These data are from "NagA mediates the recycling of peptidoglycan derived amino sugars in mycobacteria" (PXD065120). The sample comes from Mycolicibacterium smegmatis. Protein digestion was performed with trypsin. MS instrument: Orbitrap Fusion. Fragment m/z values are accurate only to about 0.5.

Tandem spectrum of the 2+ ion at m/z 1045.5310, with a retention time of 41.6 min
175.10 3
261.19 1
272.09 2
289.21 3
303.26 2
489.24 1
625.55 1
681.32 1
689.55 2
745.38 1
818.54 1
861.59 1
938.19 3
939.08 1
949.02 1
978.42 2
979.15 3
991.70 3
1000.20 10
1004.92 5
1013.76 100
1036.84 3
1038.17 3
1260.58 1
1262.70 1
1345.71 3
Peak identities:
175.10  y1 +R
289.21  y2 +N
489.24  y4 +AE
689.55  y6 +TV
818.54  y7 +E
1345.71  y12
261.19  b2 +M(ox)L
272.09  y2-NH3
1036.84  precursor-H2O²⁺
Best hit: M(ox)LISQRPTLSEETVAENR [high, 90%]
Mods: oxidation on M1; Molecular formula: C86H148N26O32S; Theoretical neutral mass: 2089.0474 Da; Precursor error: +0.0 ppm; Cleavages seen: 7 of 17; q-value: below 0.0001; From protein: DNA-directed RNA polymerase subunit alpha (rpoA, A0QSL8); Neutral mass: 2089.047 Da